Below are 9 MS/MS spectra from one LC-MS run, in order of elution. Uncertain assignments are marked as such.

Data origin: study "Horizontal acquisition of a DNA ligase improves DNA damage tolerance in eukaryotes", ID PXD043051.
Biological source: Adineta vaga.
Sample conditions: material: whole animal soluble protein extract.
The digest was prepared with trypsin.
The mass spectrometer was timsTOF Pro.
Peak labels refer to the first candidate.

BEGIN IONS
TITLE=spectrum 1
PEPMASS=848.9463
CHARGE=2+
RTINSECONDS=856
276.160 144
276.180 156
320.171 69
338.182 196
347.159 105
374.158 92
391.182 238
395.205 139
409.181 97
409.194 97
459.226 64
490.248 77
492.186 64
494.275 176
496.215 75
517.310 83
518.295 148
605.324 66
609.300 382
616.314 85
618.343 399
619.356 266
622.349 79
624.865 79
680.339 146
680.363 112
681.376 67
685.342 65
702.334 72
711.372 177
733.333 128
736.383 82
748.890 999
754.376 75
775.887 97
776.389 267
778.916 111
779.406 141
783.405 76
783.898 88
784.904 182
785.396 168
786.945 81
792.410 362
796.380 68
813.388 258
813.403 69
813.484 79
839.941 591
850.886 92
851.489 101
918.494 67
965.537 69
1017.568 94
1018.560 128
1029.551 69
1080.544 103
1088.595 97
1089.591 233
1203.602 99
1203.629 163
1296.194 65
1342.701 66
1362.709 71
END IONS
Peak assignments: 839.941 [precursor-H2O++] | 618.343 [y5+] | 609.300 [b6+] | 391.182 [y3+] | 711.372 [b13++] | 494.275 [b5+] | 1203.629 [y10+] | 680.339 [b7+] | 276.160 [y2+] | 779.406 [b8+] | 395.205 [int(SHGI)] | 775.887 [b14++] | 1088.595 [y9+] | 1017.568 [y8+] | 374.158 [y3-NH3+] | 490.248 [y4+] | 918.494 [y7+]
Top hit: VSHGIDAVK(cam)DKVDEK, toss-up, 60%; alternatively VSHGIDAVKDK(cam)VDEK, long shot, 10%
The fragments leave the site open.

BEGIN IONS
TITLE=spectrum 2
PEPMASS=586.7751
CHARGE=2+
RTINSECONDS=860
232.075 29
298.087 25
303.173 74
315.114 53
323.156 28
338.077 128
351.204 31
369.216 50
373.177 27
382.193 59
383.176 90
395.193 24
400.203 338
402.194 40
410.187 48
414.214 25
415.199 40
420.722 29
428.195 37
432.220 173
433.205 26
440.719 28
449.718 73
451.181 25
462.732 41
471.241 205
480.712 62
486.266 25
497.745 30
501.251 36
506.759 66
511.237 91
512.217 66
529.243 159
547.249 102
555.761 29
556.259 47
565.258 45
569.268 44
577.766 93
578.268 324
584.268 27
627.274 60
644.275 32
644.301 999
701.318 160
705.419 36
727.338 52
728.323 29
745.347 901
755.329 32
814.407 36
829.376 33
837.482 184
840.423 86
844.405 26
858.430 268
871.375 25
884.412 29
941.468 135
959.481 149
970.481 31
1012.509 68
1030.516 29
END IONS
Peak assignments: 644.301 [y5+] | 745.347 [y6+] | 400.203 [a4+] | 858.430 [y7+] | 471.241 [y8++] | 432.220 [y3+] | 529.243 [b5+] | 941.468 [y8+] | 547.249 [y4+] | 577.766 [precursor-H2O++] | 511.237 [b5-H2O+] | 840.423 [y7-H2O+] | 1012.509 [y9+] | 506.759 [y9++] | 627.274 [y5-NH3+] | 315.114 [b3+] | 727.338 [y6-H2O+] | 369.216 [int(AT(-h2o)IT)] | 410.187 [b4-H2O+] | 428.195 [b4+] | 501.251 [a5+] | 728.323 [y6-NH3+] | 232.075 [b2+] | 373.177 [y6++] | 414.214 [y3-H2O+]
Top hit: C(cam)AT(-h2o)ITPDEQR, very likely, 90%
Modifications: carbamidomethylation on C1 and dehydration on T3
Theoretical neutral mass: 1171.5292 Da
Residues the ladder does not order: E8-R10

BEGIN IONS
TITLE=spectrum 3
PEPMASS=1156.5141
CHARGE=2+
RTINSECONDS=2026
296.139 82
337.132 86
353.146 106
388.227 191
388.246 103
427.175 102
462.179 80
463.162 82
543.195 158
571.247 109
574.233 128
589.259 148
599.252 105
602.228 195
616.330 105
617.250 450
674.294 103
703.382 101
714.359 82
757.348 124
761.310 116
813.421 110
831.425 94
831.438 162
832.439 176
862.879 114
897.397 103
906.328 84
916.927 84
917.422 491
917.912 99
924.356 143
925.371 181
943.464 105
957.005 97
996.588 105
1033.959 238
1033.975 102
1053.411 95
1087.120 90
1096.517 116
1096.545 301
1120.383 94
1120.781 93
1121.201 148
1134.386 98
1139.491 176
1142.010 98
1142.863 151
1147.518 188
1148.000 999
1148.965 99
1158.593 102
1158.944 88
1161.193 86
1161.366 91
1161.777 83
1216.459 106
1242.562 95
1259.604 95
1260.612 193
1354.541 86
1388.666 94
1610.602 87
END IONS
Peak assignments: 1148.000 [precursor-NH3++] | 617.250 [b5+] | 1096.545 [y9+] | 388.227 [y3+] | 1147.518 [precursor-H2O++] | 831.438 [y7+] | 589.259 [a5+] | 924.356 [b8+] | 761.310 [b7+] | 813.421 [y7-H2O+] | 1216.459 [b10+] | 1033.975 [y17++] | 1053.411 [b9+] | 1242.562 [y10-NH3+] | 1259.604 [y10+] | 1388.666 [y11+] | 916.927 [y15++] | 463.162 [b4-NH3+] | 462.179 [b4-H2O+]
Top hit: MNFSHGSYEYHQTS(fo)INNVR, toss-up, 50%; alternatively MNFSHGSYEYHQT(fo)SINNVR, toss-up, 40%
The fragments leave the site open.

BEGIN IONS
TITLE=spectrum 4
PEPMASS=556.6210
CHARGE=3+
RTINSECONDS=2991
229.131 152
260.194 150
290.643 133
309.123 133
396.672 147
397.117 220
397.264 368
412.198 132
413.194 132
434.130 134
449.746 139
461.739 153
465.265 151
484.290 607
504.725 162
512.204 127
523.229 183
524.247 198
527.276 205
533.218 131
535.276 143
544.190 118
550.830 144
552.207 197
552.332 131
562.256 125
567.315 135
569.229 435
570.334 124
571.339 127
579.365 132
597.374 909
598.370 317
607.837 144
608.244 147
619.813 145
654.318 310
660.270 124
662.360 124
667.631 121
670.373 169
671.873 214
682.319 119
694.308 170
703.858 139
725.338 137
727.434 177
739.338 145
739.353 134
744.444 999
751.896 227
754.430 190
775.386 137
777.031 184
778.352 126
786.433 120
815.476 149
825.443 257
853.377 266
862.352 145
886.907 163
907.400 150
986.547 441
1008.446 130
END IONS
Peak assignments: 744.444 [y6+] | 597.374 [y5+] | 484.290 [y4+] | 986.547 [y9+] | 569.229 [b7+] | 654.318 [a8+] | 853.377 [b10+] | 552.207 [b7-NH3+] | 465.265 [y8++] | 260.194 [y2+] | 907.400 [b11-NH3+] | 815.476 [y7+] | 739.338 [b9+] | 309.123 [b4-H2O+] | 579.365 [y5-H2O+] | 512.204 [b6+] | 662.360 [y13-H2O++] | 682.319 [b8+]
Top hit: GAS(-h2o)EGQGLGNAFLSHIK, toss-up, 40%; alternatively GASE(-h2o)GQGLGNAFLSHIK, long shot, 30%
The fragments leave the site open.

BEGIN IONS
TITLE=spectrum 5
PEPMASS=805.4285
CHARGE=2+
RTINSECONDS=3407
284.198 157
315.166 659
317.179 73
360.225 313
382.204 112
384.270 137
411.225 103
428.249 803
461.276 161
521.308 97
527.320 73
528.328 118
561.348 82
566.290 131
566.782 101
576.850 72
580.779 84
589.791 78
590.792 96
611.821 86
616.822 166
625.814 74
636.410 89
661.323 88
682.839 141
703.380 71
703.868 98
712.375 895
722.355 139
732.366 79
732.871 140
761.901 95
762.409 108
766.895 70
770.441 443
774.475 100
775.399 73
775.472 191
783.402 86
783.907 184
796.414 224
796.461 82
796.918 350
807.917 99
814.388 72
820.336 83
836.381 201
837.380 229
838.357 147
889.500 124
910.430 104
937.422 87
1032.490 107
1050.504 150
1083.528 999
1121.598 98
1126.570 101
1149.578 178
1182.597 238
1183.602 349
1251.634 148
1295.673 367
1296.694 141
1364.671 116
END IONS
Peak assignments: 1083.528 [y10+] | 712.375 [y13++] | 428.249 [b4+] | 315.166 [b3+] | 1295.673 [y12+] | 796.918 [precursor-NH3++] | 1183.602 [y11+ M+1] | 360.225 [y3+] | 1182.597 [y11+] | 796.414 [precursor-H2O++] | 836.381 [b8+] | 1149.578 [b11+] | 461.276 [y4+] | 1050.504 [b10+] | 889.500 [y8+] | 1364.671 [b13+] | 762.409 [y14++ M+1] | 1032.490 [b10-H2O+] | 411.225 [b4-NH3+] | 774.475 [y7+] | 703.868 [y13-NH3++] | 761.901 [y14++] | 527.320 [b5+] | 703.380 [y13-H2O++]
Top hit: SVQLVGDDLTVTNVK and a sodium ion in place of a proton (+21.982 Da), position not fixed by the fragments, very likely, 90%

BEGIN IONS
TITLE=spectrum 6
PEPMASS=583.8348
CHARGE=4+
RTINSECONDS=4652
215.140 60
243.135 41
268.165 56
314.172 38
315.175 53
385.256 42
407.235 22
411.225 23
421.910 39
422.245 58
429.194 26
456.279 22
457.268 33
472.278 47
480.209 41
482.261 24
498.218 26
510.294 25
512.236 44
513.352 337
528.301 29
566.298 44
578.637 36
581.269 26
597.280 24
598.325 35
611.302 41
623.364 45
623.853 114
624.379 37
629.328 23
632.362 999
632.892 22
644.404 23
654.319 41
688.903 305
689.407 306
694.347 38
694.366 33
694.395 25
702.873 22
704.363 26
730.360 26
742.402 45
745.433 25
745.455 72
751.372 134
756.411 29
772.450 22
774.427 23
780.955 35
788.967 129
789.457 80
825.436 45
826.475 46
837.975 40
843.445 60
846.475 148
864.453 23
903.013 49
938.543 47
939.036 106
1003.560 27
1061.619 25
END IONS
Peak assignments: -
Top hit: unidentified

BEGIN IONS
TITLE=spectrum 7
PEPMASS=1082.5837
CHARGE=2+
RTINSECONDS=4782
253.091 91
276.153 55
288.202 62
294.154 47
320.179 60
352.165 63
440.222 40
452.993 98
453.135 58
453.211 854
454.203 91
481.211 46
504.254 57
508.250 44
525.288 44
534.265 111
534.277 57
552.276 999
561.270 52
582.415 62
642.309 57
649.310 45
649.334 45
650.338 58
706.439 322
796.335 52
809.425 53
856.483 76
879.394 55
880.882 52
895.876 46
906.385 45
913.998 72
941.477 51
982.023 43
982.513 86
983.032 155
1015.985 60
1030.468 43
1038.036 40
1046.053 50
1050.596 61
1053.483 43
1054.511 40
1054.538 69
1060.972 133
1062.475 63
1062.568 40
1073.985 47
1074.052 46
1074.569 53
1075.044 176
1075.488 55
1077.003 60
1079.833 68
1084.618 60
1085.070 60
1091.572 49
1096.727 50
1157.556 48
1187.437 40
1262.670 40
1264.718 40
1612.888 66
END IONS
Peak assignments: 552.276 [b5+] | 453.211 [b4+] | 706.439 [y6+] | 534.265 [b5-H2O+] | 253.091 [int(HD)] | 982.513 [y17++] | 856.483 [y15++] | 913.998 [y16++] | 1612.888 [y14+] | 352.165 [int(HDV)] | 288.202 [y2+] | 1074.052 [precursor-NH3++] | 649.334 [b6+] | 1054.511 [b9+]
Top hit: VTHDVPIYEGYALPHAILR, very likely, 90%
Modifications: none
Theoretical neutral mass: 2163.1477 Da
Residues the ladder does not order: V1-T2, I7-E9, G10-L13, P14-I17, L18-R19

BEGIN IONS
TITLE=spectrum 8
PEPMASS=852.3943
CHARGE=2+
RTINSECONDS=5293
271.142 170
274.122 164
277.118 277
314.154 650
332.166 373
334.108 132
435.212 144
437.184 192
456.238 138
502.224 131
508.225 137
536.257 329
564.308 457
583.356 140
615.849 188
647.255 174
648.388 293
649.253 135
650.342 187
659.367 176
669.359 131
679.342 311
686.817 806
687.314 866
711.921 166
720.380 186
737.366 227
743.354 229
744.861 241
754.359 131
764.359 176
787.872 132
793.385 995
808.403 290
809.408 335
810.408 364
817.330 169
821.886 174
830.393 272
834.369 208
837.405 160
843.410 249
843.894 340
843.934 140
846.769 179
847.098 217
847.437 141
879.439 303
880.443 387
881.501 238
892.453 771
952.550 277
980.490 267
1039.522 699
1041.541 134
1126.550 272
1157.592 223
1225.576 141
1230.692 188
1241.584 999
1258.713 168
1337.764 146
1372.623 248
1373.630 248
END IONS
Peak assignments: 1241.584 [y10+] | 793.385 [y6+] | 687.314 [y11++ M+1] | 686.817 [y11++] | 892.453 [y7+] | 1039.522 [y8+] | 314.154 [b3-H2O+] | 564.308 [y4+] | 332.166 [b3+] | 679.342 [y5+] | 277.118 [int(FE)] | 1126.550 [y9+] | 1372.623 [y11+] | 1373.630 [y11+ M+1] | 743.354 [y12++] | 647.255 [b6-H2O+] | 334.108 [int(MN(deam)S)]
Top hit: MSIMN(deam)SFVNDIFER, near certain, 99%
Modifications: deamidation on N5
Theoretical neutral mass: 1702.7695 Da
Residues the ladder does not order: M1-S2, I11-R14

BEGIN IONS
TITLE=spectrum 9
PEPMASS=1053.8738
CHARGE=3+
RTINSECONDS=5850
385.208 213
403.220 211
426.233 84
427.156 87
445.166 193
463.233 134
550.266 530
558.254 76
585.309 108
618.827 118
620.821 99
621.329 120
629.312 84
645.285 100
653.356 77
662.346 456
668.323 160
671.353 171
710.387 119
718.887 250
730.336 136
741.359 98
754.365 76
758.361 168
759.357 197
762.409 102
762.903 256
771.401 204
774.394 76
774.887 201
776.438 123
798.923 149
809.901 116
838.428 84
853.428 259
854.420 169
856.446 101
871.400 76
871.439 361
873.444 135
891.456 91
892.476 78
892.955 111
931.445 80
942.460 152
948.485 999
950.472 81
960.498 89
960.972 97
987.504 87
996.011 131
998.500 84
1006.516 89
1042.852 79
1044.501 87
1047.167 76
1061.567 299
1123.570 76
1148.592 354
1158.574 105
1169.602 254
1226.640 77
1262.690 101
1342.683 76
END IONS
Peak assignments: -
Top hit: none found